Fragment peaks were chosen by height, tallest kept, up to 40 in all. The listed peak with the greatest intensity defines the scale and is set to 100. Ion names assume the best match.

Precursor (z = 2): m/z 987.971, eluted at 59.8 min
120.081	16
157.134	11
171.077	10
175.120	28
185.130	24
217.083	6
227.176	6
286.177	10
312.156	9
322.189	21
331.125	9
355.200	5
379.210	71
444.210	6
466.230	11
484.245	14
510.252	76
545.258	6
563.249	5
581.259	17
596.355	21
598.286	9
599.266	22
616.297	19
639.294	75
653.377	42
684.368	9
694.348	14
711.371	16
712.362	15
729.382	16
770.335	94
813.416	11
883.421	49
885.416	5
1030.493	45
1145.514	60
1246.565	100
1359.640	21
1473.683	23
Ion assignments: 175.120 (y1) | 322.189 (y2) | 379.210 (y3) | 510.252 (y4) | 639.294 (y5) | 770.335 (y6) | 883.421 (y7) | 1030.493 (y8) | 1145.514 (y9) | 1246.565 (y10) | 1359.640 (y11) | 1473.683 (y12) | 185.130 (b2) | 286.177 (b3) | 616.297 (b6) | 729.382 (b7) | 355.200 (b4-H2O) | 484.245 (b5-H2O) | 598.286 (b6-H2O) | 599.266 (b6-NH3) | 711.371 (b7-H2O) | 712.362 (b7-NH3) | 157.134 (a2) | 217.083 (internal SE) | 331.125 (internal SEN) | 444.210 (internal SENL) | 120.081 (imm F)
Candidate sequences:
* IATSENLTDFLMEMGFR: high, 99%
Share of listed intensity explained: 84%
Protein match: Mediator of RNA polymerase II transcription subunit 18 (MED18, Q9BUE0)

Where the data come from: The biological source of the sample is Homo sapiens. Fragmentation method: HCD.